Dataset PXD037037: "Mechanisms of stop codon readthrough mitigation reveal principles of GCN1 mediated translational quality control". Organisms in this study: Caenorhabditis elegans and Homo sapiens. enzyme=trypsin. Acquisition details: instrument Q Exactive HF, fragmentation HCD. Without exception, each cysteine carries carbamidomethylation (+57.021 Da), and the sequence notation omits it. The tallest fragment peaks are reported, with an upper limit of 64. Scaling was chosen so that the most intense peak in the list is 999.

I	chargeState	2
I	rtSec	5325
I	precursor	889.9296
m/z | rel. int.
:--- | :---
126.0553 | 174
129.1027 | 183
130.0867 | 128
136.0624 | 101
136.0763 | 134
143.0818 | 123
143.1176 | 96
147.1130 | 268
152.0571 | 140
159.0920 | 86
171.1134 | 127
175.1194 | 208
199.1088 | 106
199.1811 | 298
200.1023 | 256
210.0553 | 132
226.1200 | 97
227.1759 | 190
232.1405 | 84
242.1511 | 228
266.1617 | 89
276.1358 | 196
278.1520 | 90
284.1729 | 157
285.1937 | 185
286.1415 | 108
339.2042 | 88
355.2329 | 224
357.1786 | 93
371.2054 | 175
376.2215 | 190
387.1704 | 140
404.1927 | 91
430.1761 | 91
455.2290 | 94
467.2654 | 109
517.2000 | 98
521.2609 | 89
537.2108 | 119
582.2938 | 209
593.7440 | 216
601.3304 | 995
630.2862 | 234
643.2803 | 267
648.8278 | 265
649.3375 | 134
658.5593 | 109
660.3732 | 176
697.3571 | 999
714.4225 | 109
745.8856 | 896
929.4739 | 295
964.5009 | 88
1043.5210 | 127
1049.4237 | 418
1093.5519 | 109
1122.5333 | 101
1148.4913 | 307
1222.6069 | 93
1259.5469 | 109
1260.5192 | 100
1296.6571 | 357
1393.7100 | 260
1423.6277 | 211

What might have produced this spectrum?
AAGLDEEESYLPQTQK
How sure: 99%

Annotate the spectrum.
y(1) at 147.1130, y(3) at 376.2215, y(5) at 601.3304, y(6) at 714.4225, y(8) at 964.5009, y(9) at 1093.5519, y(10) at 1222.6069, b(2) at 143.0818, b(3) at 200.1023, y(1)-H2O at 129.1027, y(1)-NH3 at 130.0867, Imm-Y at 136.0763